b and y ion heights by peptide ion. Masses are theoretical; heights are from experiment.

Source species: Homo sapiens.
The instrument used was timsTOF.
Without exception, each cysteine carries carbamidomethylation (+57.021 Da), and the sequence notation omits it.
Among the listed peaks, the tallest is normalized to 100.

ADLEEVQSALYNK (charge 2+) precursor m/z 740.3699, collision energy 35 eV
261.156 20.1 <y2>
300.155 94.1 <b3>
424.219 59.1 <y3>
429.198 61.4 <b4>
537.303 39.3 <y4>
558.241 59.1 <b5>
608.340 38.3 <y5>
657.309 31.2 <b6>
695.372 42.8 <y6>
785.368 24.7 <b7>
823.431 100.0 <y7>
872.400 10.4 <b8>
922.499 25.3 <y8>
943.437 27.9 <b9>
1051.542 33.4 <y9>
1056.521 12.3 <b10>
1180.584 41.6 <y10>
1219.584 15.6 <b11>

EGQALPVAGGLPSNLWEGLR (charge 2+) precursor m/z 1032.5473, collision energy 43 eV
315.130 42.4 <b3>
345.224 44.2 <y3>
386.167 52.9 <b4>
474.267 65.7 <y4>
499.251 100.0 <b5>
660.346 41.3 <y5>
695.372 70.9 <b7>
766.409 86.6 <b8>
773.430 31.4 <y6>
823.431 64.6 <b9>
880.452 24.4 <b10>
974.505 18.0 <y8>
993.536 33.1 <b11>
1071.558 39.0 <y9>
1177.621 69.2 <b13>
1184.642 29.1 <y10>
1241.664 17.4 <y11>
1298.685 23.8 <y12>
1369.722 51.2 <y13>
1404.748 23.3 <b15>
1565.844 63.4 <y15>
1590.828 24.4 <b16>

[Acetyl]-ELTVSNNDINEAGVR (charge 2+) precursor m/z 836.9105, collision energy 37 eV
285.145 65.0 <b2>
331.209 32.3 <y3>
386.192 100.0 <b3>
402.246 32.3 <y4>
485.261 51.6 <b4>
531.289 30.6 <y5>
572.293 43.6 <b5>
645.331 48.4 <y6>
686.336 31.2 <b6>
758.416 52.1 <y7>
873.442 54.8 <y8>
915.405 18.3 <b8>
987.485 29.0 <y9>
1028.490 21.0 <b9>
1101.528 25.8 <y10>
1188.560 95.7 <y11>
1271.575 19.4 <b11>
1287.629 39.3 <y12>
1342.612 17.7 <b12>
1388.676 51.6 <y13>
1501.760 34.9 <y14>

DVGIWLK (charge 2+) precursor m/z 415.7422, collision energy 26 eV
260.197 49.2 <y2>
272.124 57.2 <b3>
446.276 63.6 <y3>
559.360 89.8 <y4>
616.382 100.0 <y5>
715.450 40.6 <y6>

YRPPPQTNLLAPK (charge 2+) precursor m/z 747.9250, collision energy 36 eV
244.166 100.0 <y2>
315.203 91.3 <y3>
320.172 57.4 <b2>
417.224 93.1 <b3>
541.371 57.4 <y5>
655.414 63.5 <y6>
739.389 100.0 <b6>
954.479 79.2 <b8>
1067.563 52.2 <b9>
1078.625 84.3 <y10>
1175.678 45.2 <y11>
1180.647 40.0 <b10>
1251.684 28.7 <b11>

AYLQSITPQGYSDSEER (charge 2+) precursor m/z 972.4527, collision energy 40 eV
635.263 100.0 <y5>
777.414 39.2 <b7>
885.358 59.8 <y7>
942.380 42.3 <y8>
1167.491 29.9 <y10>
1268.539 46.4 <y11>

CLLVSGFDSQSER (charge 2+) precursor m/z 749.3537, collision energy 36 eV
274.122 39.0 <b2>
387.206 100.0 <b3>
391.194 21.9 <y3>
486.274 21.5 <b4>
519.252 11.3 <y4>
573.307 16.7 <b5>
606.284 7.0 <y5>
630.328 5.3 <b6>
721.311 27.2 <y6>
777.396 12.8 <b7>
868.380 14.9 <y7>
892.423 9.1 <b8>
925.401 20.4 <y8>
979.455 5.3 <b9>
1012.433 37.6 <y9>
1111.501 25.1 <y10>
1194.546 5.6 <b11>
1224.585 10.4 <y11>
1337.670 6.5 <y12>

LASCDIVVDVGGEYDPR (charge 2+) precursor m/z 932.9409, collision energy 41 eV
272.172 100.0 <y2>
547.218 84.2 <b5>
550.262 44.9 <y4>
660.302 43.7 <b6>
679.305 60.1 <y5>
736.326 53.2 <y6>
759.371 44.9 <b7>
793.348 60.1 <y7>
858.439 47.5 <b8>
892.416 32.9 <y8>
973.466 29.1 <b9>
1007.443 26.0 <y9>
1072.534 18.4 <b10>
1106.511 31.6 <y10>
1205.580 32.3 <y11>
1315.620 22.2 <b13>
1318.664 54.4 <y12>

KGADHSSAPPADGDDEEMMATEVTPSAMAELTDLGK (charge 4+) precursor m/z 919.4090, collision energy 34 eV
426.204 65.7 <b9^2+>
432.245 39.6 <y4>
567.762 90.3 <b12^2+>
616.813 56.0 <y12^2+>
646.377 75.4 <y6>
754.348 45.5 <b8>
775.420 49.2 <y7>
781.393 36.6 <y15^2+>
846.457 53.7 <y8>
905.863 30.6 <b18^2+>
977.497 79.1 <y9>
1048.534 35.1 <y10>
1121.947 31.3 <b22^2+>
1127.518 100.0 <y21^2+>
1222.005 61.2 <b24^2+>
1232.619 37.3 <y12>
1333.667 31.3 <y13>
1421.593 31.3 <b15>

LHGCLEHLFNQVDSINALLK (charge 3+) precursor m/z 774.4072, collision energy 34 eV
251.150 63.9 <b2>
260.197 62.5 <y2>
308.172 64.6 <b3>
424.198 54.9 <b7^2+>
444.318 53.5 <y4>
480.740 48.6 <b8^2+>
554.274 61.8 <b9^2+>
558.361 84.0 <y5>
607.841 45.1 <y11^2+>
611.295 30.6 <b10^2+>
671.445 45.8 <y6>
675.325 60.4 <b11^2+>
724.859 87.5 <b12^2+>
737.917 72.2 <y13^2+>
758.477 31.2 <y7>
782.372 57.6 <b13^2+>
806.446 79.9 <y14^2+>
825.888 91.0 <b14^2+>
847.388 31.9 <b7>
873.504 100.0 <y8>
882.430 43.1 <b15^2+>
927.510 31.2 <y16^2+>
960.472 18.8 <b8>
972.572 18.1 <y9>
974.970 45.8 <b17^2+>
1031.512 65.3 <b18^2+>
1036.036 52.8 <y18^2+>
1100.631 21.5 <y10>
1104.565 27.1 <y19^2+>
1107.540 41.7 <b9>

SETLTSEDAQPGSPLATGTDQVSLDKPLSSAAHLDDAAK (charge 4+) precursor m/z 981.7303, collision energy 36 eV
318.130 55.3 <b3>
431.214 19.9 <b4>
532.261 39.1 <b5>
619.293 34.2 <b6>
748.336 34.8 <b7>
863.363 24.8 <b8>
934.400 20.5 <b9>
983.516 75.8 <y19^2+>
998.490 100.0 <y10>
1062.459 44.7 <b10>
1206.106 70.2 <y24^2+>
1303.565 41.0 <b13>
1431.728 91.3 <y29^2+>

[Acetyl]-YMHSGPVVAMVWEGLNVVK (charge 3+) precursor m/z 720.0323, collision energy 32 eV
345.250 31.7 <y3>
457.215 100.0 <b8^2+>
459.293 30.8 <y4>
472.764 67.3 <y8^2+>
492.734 59.1 <b9^2+>
522.298 44.2 <y9^2+>
558.254 81.7 <b10^2+>
607.788 49.5 <b11^2+>
618.234 15.9 <b5>
629.398 25.5 <y6>
700.828 41.4 <b12^2+>
758.441 71.1 <y7>
799.442 29.3 <y15^2+>
814.355 27.9 <b7>
907.424 26.4 <b16^2+>
913.424 18.8 <b8>
944.520 18.8 <y8>
956.958 43.8 <b17^2+>
984.461 41.8 <b9>
1043.588 24.5 <y9>
1115.501 31.2 <b10>
1214.570 19.2 <b11>
1245.666 34.1 <y11>

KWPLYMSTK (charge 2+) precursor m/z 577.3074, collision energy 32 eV
248.160 6.4 <y2>
315.182 6.9 <b2>
335.193 13.4 <y3>
412.234 9.5 <b3>
466.233 5.0 <y4>
525.318 6.5 <b4>
629.296 20.4 <y5>
688.382 5.0 <b5>
742.380 20.4 <y6>
839.433 100.0 <y7>
906.454 5.2 <b7>
1007.502 4.9 <b8>
1025.512 12.9 <y8>

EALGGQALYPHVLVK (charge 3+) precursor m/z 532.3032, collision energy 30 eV
201.087 12.9 <b2>
298.200 13.0 <y5^2+>
346.726 11.4 <y6^2+>
359.265 10.6 <y3>
371.193 14.4 <b4>
428.258 25.8 <y7^2+>
458.334 13.0 <y4>
484.800 18.3 <y8^2+>
520.319 48.4 <y9^2+>
556.273 23.2 <b6>
584.348 14.7 <y10^2+>
595.393 23.8 <y5>
612.859 21.0 <y11^2+>
627.310 19.8 <b7>
641.369 23.8 <y12^2+>
692.445 100.0 <y6>
697.911 15.4 <y13^2+>
740.394 20.4 <b8>
855.509 36.7 <y7>
968.593 7.0 <y8>
1039.630 17.5 <y9>